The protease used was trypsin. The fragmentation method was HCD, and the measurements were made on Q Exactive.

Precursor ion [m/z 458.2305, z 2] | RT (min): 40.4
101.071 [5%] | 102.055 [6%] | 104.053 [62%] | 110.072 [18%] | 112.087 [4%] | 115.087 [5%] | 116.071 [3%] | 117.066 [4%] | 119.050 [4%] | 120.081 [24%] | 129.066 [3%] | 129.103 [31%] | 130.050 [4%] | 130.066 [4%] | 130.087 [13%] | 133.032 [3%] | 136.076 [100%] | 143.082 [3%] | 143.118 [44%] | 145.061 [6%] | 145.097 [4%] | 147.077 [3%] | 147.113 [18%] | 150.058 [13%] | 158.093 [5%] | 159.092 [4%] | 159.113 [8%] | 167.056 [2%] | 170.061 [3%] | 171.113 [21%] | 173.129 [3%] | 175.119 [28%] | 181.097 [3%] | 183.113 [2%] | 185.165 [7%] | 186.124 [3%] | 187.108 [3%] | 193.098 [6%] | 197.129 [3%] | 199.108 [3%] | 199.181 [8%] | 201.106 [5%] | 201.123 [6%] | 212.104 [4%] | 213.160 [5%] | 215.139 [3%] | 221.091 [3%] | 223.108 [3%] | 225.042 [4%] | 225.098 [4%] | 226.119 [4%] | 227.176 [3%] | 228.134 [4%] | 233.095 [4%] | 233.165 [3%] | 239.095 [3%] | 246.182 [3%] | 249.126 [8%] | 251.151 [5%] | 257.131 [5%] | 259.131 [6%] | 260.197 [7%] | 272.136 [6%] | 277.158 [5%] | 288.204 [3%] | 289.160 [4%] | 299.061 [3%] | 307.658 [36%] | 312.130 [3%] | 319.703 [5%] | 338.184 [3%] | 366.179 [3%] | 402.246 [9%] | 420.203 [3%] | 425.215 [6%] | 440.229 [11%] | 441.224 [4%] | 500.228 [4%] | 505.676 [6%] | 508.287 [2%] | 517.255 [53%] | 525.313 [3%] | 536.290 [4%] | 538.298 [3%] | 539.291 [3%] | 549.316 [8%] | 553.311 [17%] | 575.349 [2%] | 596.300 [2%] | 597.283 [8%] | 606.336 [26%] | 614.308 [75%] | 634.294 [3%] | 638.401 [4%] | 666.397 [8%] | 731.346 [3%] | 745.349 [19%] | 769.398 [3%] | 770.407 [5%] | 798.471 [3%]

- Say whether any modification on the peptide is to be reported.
  No modification to report.

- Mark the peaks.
  175.12	y1
420.20	y3
517.26	y4
259.13	y4^2+
614.31	y5
307.66	y5^2+
745.35	y6
171.11	b2
158.09	y1-NH3
500.23	y4-NH3
597.28	y5-NH3
143.12	a2
104.05	immonium M
112.09	immonium R-NH3

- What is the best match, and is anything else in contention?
  GIMPPNMR
Match probability: 0.98

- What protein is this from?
  Factor interacting with poly(A) polymerase 1 (Fip1, Q9VN31), residues 463 to 470.

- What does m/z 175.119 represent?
  That peak, m/z 175.119, is y1: the last residue (R), charge 1+.